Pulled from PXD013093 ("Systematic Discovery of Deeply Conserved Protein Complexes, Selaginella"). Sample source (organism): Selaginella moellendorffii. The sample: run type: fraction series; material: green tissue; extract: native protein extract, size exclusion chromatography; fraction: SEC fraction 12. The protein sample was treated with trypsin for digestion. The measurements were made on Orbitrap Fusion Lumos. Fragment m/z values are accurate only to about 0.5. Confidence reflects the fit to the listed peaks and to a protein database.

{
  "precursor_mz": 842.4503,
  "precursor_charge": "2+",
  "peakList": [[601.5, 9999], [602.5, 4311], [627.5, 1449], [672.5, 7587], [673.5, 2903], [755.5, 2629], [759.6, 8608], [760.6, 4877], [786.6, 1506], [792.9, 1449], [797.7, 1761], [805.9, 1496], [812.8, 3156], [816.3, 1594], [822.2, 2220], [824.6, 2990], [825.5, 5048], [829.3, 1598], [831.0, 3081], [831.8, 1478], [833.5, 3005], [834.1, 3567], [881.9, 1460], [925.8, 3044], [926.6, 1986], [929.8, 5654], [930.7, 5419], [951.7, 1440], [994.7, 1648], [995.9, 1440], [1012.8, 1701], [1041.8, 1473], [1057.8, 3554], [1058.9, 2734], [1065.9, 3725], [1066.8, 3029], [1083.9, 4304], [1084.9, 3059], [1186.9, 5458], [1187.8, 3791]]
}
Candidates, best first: {"IGVDIEQGLSAPVETR": "high"}
Modifications: none
Elemental formula: C72H122N20O26
Precursor mass error: +1.3 ppm
Explained intensity: 65%
What each peak is: y5 = 601.5 | y6 +A = 672.5 | y7 +S = 759.6 | y9 +GL = 929.8 | y10 +Q = 1057.8 | y11 +E = 1186.9 | b6 = 627.5 | b7 +Q = 755.5 | b8 +G = 812.8 | b9 +L = 925.8 | b10 +S = 1012.8 | b11 +A = 1083.9 | b10-H2O = 994.7 | parent-H2O^2 = 833.5 | y5 13C = 602.5 | y6 13C = 673.5 | y7 13C = 760.6 | b9 13C = 926.6 | y10 13C = 1058.9 | b11 13C = 1084.9 | y11 13C = 1187.8